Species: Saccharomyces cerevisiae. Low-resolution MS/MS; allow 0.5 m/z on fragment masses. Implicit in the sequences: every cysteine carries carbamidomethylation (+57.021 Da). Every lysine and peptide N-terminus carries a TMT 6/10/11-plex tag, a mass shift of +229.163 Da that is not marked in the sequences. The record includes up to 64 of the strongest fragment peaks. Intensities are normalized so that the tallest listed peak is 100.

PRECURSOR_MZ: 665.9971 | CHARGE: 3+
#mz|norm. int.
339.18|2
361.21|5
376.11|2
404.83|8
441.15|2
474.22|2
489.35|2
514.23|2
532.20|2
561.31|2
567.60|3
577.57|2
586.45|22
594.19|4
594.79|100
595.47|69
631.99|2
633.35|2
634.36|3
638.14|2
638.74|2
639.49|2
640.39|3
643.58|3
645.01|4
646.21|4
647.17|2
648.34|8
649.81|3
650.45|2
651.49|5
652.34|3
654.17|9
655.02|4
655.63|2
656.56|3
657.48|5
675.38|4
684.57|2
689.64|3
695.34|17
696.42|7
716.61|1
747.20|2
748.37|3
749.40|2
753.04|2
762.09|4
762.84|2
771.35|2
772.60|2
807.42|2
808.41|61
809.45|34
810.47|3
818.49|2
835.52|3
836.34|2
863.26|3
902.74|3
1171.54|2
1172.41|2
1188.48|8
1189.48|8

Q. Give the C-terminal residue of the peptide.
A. The residue is arginine (R).

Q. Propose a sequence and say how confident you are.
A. NTSYIPNNDNCLSVR, high

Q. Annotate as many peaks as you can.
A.
361.21: y3
474.22: y4
489.35: y8^2+
594.79: y10^2+
634.36: y5
651.49: y11^2+
695.34: b4
696.42: b4 iso1
748.37: y6
749.40: y6 iso1
808.41: b5
809.45: b5 iso1
863.26: y7
1188.48: y10
1189.48: y10 iso1